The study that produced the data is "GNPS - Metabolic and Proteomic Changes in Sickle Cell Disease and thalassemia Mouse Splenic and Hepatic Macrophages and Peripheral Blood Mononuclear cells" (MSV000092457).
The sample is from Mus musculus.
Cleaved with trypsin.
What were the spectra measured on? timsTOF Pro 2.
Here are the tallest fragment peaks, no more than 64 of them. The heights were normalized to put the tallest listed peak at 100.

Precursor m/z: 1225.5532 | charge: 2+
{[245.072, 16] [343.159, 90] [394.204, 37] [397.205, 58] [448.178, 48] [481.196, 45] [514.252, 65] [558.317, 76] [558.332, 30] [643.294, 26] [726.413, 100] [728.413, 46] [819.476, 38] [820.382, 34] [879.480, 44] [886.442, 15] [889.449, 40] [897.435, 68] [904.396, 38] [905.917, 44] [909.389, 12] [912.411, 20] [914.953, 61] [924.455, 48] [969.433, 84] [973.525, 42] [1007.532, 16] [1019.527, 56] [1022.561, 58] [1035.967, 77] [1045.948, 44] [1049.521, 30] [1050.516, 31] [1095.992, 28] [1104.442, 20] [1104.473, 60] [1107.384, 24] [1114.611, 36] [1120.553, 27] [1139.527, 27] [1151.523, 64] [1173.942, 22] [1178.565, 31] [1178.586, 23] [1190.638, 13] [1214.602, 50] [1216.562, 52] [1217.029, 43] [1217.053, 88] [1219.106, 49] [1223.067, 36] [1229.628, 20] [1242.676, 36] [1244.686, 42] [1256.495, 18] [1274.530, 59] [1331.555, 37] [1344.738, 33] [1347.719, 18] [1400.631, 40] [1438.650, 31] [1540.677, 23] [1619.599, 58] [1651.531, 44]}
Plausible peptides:
  LLDGDEGPNTGGM(ox)GAYC(cam)PAPQVSK: highly likely
Mods: oxidation on M13 and carbamidomethylation on C17; Calculated monoisotopic mass: 2449.0890 Da; Share of listed intensity explained: 24%; Bond coverage: 8 of 23; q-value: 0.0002; Source protein: Trifunctional purine biosynthetic protein adenosine-3 (Gart, Q64737); Position in protein: 221-244; Protein's organism: Mus musculus
Explained peaks: 514.252: b5; 558.332: y5; 643.294: b6; 726.413: y7; 886.442: y8; 904.396: y18^2+; 1045.948: y21-H2O^2+; 1049.521: y9; 1050.516: y9 iso1; 1120.553: y10; 1216.562: precursor-H2O^2+; 1217.029: precursor-NH3^2+; 1217.053: precursor-H2O^2+ iso1; 1256.495: b13-NH3; 1438.650: y14